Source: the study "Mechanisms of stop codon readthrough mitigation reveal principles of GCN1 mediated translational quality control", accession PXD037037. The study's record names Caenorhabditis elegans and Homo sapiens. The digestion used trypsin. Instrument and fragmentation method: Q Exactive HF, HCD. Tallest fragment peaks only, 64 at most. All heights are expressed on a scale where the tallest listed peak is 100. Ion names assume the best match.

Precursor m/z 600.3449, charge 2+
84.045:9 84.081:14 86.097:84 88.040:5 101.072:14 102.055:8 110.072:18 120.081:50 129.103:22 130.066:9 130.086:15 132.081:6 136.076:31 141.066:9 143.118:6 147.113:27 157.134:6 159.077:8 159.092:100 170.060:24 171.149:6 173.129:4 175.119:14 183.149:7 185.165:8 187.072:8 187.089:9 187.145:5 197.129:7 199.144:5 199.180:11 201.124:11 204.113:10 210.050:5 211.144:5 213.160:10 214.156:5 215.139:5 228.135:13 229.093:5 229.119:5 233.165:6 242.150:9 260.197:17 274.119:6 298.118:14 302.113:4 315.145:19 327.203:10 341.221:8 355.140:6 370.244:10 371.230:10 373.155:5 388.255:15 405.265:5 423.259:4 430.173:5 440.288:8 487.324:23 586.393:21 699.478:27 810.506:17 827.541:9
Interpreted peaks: y1 +K (147.113), y2 +L (260.197), y3 +Q (388.255), y4 +V (487.324), y5 +V (586.393), y6 +L (699.478), y7 +Q (827.541), b2 +AD (187.072), b3 +W (373.155), y1-18 (129.103), y1-17 (130.086), y3-18 (370.244), y3-17 (371.230), y7-17 (810.506), b3-18 (355.140), a2 (159.077), int VV-28 (171.149), int LV-28 (185.165), int VV (199.144), int LV (213.160), int QL-28 (214.156), int VQ (228.135), int QL (242.150), int DW-28 (274.119), int DW (302.113), int WQ (315.145), int VVQ (327.203), int QLV (341.221), int DWQ (430.173), int QLVV (440.288), imm(Q-17) (84.045), imm(K-17) (84.081), imm(L/I) (86.097), imm(D) (88.040), imm(Q) (101.072), imm(W) (159.092)
Sequence: ADWQLVVQLK
Match confidence: 0.99
PTMs: none; Molecular formula: C56H90N14O15; Calculated mass: 1198.6710 Da; Precursor mass error: +3.5 ppm; Explained intensity: 66%; Bond coverage: 8 of 9; Source protein: Eukaryotic translation initiation factor 5B (iffb-1, G5EGT7); Species: Caenorhabditis elegans; Neutral mass: 1198.675 Da; Order not shown by the fragments: A1-D2